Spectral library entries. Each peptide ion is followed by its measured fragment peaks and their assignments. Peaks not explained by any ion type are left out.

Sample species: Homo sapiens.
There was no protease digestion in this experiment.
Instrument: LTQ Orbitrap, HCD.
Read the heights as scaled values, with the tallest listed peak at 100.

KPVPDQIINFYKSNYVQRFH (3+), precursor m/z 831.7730
110.071 100 Imm-H
120.080 60 Imm-F
136.075 89 Imm-Y
156.076 95 y1+
169.133 30 int(PV-CO)
197.128 22 int(PV)
213.086 15 int(PD)
226.154 28 b2+
228.133 13 int(IN)
307.212 65 b3-H2O+
308.195 21 b3-NH3+
325.222 44 b3+
341.144 62 int(PDQ)
454.227 37 int(PDQI)
567.312 14 int(PDQII)
587.304 25 y4+
681.357 18 int(PDQIIN)
686.371 35 y5+
778.446 26 b7+
826.097 17 parent-NH3+++
849.438 29 y6+
858.438 14 y13++
963.476 35 y7+
1005.562 13 b9+
1050.507 92 y8+
1076.533 16 y17-NH3++
1085.040 40 y17++
1152.631 19 b10+
1178.603 49 y9+
1341.667 25 y10+
1488.730 15 y11+
1602.786 28 y12+
Match probability: 99%